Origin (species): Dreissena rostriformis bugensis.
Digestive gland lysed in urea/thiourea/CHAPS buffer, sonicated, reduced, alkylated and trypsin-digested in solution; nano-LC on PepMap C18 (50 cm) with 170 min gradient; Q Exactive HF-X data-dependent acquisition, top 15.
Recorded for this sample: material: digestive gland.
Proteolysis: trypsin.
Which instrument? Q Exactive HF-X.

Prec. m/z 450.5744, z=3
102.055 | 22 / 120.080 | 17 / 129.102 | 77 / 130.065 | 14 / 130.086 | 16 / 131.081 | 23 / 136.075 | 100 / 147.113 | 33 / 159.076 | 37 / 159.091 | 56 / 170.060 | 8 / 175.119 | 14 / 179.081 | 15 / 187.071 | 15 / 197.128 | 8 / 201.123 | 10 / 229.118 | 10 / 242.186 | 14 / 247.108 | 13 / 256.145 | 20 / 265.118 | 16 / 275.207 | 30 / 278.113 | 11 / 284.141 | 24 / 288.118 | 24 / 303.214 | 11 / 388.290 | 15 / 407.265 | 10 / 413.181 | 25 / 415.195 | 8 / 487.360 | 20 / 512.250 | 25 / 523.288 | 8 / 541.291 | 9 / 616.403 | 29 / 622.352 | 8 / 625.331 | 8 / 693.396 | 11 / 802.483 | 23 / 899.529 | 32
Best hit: TGEYPWEVIKK
Chance of being right: 99%
Molecular formula: C64H96N14O18
Precursor error: -1.0 ppm
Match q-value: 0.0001
Observed mass: 1348.701 Da
Peak identities: 102.055: imm E; 129.102: y1-H2O; 130.086: y1-NH3; 131.081: a2; 136.075: imm Y; 147.113: y1; 159.076: b2; 159.091: imm W; 187.071: GE internal; 201.123: EV-CO internal; 229.118: EV internal; 242.186: IK internal; 256.145: PW-CO internal; 275.207: y2; 284.141: PW internal; 288.118: b3; 388.290: y3; 413.181: PWE internal; 415.195: WEV internal; 487.360: y4; 512.250: PWEV internal; 523.288: y8-NH3 2+; 616.403: y5; 625.331: PWEVI internal; 802.483: y6; 899.529: y7